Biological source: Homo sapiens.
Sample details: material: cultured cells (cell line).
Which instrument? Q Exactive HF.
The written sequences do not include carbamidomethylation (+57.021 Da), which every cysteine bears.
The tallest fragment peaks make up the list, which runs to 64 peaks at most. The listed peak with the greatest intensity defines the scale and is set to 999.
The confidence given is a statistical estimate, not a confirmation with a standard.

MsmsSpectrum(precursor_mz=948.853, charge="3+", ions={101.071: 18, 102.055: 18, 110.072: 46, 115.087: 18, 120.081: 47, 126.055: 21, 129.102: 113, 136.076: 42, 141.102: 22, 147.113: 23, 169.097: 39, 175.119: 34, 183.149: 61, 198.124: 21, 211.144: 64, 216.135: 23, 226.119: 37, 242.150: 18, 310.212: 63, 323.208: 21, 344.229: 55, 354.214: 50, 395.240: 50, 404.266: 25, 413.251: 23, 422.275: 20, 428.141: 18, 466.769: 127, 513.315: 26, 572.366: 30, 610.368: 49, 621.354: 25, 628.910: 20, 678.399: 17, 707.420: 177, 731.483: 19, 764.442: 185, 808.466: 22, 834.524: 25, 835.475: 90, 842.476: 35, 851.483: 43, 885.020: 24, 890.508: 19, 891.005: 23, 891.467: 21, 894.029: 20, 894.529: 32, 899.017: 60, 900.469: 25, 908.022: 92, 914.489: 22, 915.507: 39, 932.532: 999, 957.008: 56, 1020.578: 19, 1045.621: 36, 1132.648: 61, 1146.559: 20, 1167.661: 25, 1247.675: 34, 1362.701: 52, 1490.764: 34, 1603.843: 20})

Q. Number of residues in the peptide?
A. 26 residues long.

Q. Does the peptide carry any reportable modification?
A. Yes, the peptide carries phosphorylation on S4.

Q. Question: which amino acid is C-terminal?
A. It is arginine (R).

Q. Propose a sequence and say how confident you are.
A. KSKS[Phospho]PPKVPIVIQDDSLPAGPPPQIR
Match probability: 0.98
Not ruled out: none

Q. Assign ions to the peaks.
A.
ion	m/z
immonium Q	101.071
PA-CO internal	141.102
PA internal	169.097
y1	175.119
PI-CO internal	183.149
b2-H2O	198.124
PI internal	211.144
b2	216.135
PQ internal	226.119
IQ internal	242.150
VPI internal	310.212
PPK internal	323.208
b3	344.229
y6^2	354.214
b4-H3PO4	413.251
PPKV internal	422.275
y4	513.315
b11-H3PO4^2	572.366
y5	610.368
b11^2	621.354
b12-H3PO4^2	628.910
y6	707.420
y7	764.442
b8-H3PO4	834.524
y8	835.475
b16-H3PO4^2	851.483
b16-H2O^2	891.467
b16^2	900.469
b17-H3PO4^2	908.022
b8-H2O	914.489
y9-NH3	915.507
b17^2	957.008
b20-H3PO4^2	1020.578
y10	1045.621
y11	1132.648
y22^2	1167.661
y12	1247.675
y13	1362.701
y14	1490.764
y15	1603.843

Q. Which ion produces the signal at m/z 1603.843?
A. That peak, m/z 1603.843, is y15: the last 15 residues (IQDDSLPAGPPPQIR), charge 1+.

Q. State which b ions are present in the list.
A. b2, b3, b11, b16 and b17.